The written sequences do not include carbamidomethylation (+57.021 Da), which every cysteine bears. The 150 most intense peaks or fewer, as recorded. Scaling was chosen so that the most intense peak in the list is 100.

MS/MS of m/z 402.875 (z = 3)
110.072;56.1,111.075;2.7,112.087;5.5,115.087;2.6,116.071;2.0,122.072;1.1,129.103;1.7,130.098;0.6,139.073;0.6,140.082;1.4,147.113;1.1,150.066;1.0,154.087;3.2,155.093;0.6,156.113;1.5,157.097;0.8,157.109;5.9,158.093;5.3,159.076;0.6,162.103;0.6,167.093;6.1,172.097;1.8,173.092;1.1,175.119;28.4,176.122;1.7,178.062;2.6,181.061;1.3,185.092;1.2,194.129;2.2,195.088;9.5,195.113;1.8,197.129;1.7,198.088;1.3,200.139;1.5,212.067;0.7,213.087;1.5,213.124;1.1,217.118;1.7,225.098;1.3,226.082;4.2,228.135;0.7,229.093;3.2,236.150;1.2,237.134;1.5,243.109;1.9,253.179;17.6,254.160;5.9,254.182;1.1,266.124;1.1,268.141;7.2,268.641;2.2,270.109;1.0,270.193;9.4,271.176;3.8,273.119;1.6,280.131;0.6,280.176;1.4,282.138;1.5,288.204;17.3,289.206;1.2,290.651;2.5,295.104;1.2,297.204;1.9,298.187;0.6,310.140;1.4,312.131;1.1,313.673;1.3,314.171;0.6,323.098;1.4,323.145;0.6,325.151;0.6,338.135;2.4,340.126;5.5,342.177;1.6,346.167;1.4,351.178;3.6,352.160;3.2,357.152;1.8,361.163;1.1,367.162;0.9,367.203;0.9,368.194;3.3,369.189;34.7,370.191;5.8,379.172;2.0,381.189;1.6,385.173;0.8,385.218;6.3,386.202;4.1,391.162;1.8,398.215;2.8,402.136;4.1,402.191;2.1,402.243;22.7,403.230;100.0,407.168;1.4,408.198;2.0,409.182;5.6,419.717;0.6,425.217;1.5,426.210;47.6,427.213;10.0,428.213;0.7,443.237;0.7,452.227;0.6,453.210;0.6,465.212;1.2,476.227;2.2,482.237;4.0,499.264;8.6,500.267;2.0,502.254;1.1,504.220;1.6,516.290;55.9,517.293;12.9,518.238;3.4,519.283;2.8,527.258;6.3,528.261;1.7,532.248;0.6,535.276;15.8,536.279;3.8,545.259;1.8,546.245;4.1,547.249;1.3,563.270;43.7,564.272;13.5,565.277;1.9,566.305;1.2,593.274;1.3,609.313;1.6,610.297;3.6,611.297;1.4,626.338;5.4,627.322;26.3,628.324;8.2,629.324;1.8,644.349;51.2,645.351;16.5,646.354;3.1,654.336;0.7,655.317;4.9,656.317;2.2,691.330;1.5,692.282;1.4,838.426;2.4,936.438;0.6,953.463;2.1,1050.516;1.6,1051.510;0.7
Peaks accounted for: y1 +R 175.119; y2 +L 288.204; y4 +NN 516.290; y5 +Q 644.349; y7 +GH 838.426; y7^2 419.717; y8 +D 953.463; y9 +P 1050.516; b2 +RP 254.160; b3 +D 369.189; b4 +G 426.210; b5 +H 563.270; b5^2 282.138; b6 +Q 691.330; b6^2 346.167; y1-H2O 157.109; y1-NH3 158.093; y2-H2O 270.193; y2-NH3 271.176; y3-NH3 385.218; y4-NH3 499.264; y5-NH3 627.322; y8-NH3 936.438; b2-H2O 236.150; b2-NH3 237.134; b3-H2O 351.178; b3-NH3 352.160; b4-H2O 408.198; b4-NH3 409.182; b5-H2O 545.259; b5-NH3 546.245; a4 398.215; a5 535.276; int. GH-CO 167.093; int. PD-CO 185.092; int. GH 195.088; int. NL-CO 200.139; int. PD 213.087; int. NL 228.135; int. NN 229.093; int. QN 243.109; int. HQ 266.124; int. PDG 270.109; int. GHQ 323.145; int. NNL 342.177; int. QNN 357.152; int. PDGH 407.168; imm. H 110.072; imm. R-NH3 112.087; imm. H iso1 111.075; y1 iso1 176.122; y2 iso1 289.206; b3 iso1 370.191; b4 iso1 427.213; b4 iso2 428.213; y4-NH3 iso1 500.267; y4 iso1 517.293; a5 iso1 536.279; b5-NH3 iso1 547.249; b5 iso1 564.272; b5 iso2 565.277; y5-NH3 iso1 628.324; y5-NH3 iso2 629.324; y5 iso1 645.351; y5 iso2 646.354; y9 iso1 1051.510
Possible sequences:
1. RPDGHQNNLR | firm
Mods: none | Chemical formula: C48H79N21O16 | Species: Homo sapiens | Stretches of unproven order: none

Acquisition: Sample source (organism): Homo sapiens. The sample: strain: HEK293T; material: cells; method: Q Exactive, data-dependent MS/MS. Fragmentation used: HCD.